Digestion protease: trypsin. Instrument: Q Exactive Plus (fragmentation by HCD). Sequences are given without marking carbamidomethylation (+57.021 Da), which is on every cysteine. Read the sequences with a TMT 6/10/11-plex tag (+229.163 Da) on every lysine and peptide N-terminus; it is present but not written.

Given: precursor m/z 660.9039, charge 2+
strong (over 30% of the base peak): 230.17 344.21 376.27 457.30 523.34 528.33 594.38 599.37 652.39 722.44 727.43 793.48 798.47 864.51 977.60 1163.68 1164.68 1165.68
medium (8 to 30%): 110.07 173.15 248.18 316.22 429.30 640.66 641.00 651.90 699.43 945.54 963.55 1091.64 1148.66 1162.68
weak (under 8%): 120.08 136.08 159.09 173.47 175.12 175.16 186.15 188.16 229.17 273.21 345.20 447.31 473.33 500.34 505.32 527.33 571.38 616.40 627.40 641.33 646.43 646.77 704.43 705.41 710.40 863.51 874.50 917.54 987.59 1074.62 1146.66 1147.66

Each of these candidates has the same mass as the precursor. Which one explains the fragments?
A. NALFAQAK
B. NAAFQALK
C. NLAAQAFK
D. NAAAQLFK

C fits best. Matched b and y fragment ions: 8 for A, 4 for B, 14 for C and 6 for D.

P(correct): 99%
Fragment ions: 120.08: F immonium; 230.17: tag ion; 316.22: a1; 344.21: b1; 376.27: y1; 429.30: a2; 457.30: b2; 500.34: a3; 523.34: y2; 528.33: b3; 571.38: a4; 594.38: y3; 599.37: b4; 651.90: precursor-H2O++; 652.39: precursor-NH3++; 699.43: a5; 704.43: y4-H2O; 705.41: y4-NH3; 710.40: b5-NH3; 722.44: y4; 727.43: b5; 793.48: y5; 798.47: b6; 864.51: y6; 917.54: a7; 945.54: b7; 977.60: y7